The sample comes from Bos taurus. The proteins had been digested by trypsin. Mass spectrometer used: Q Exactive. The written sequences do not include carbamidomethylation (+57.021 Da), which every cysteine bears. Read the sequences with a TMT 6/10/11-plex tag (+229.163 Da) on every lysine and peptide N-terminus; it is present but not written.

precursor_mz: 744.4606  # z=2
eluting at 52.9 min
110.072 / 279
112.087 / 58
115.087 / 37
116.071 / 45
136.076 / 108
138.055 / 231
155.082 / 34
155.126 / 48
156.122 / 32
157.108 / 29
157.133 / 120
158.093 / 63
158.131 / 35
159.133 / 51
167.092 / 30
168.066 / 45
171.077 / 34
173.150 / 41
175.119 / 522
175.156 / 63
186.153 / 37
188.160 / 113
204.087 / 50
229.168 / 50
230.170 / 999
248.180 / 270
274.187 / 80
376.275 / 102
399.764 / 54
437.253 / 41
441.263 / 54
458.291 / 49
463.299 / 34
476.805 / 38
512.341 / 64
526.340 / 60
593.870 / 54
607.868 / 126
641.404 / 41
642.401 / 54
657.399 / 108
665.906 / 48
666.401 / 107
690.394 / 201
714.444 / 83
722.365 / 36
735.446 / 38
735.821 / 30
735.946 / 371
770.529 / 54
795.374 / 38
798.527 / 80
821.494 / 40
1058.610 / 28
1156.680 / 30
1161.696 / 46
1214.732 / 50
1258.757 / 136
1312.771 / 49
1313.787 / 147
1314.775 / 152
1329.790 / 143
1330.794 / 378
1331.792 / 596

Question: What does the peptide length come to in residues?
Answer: 9 residues in total.

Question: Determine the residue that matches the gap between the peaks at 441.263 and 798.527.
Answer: Gap of 357.264 observed, consistent with residue mass 357.258 for lysine (K) with a TMT 6/10/11-plex tag.

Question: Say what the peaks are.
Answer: 112.087: R-NH3 immonium | 136.076: Y immonium | 157.108: y1-H2O | 158.093: y1-NH3 | 175.119: y1 | 230.170: tag ion | 274.187: y2 | 437.253: y3 | 441.263: b2 | 476.805: b5++ | 512.341: int KPG | 526.340: b6++ | 607.868: b7++ | 657.399: b8++ | 690.394: y6 | 735.446: precursor-H2O++ | 735.946: precursor-NH3++ | 770.529: a3 | 798.527: b3 | 1161.696: y8 | 1214.732: b7 | 1313.787: b8

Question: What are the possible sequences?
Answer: PNKPGVYVR, probability 99%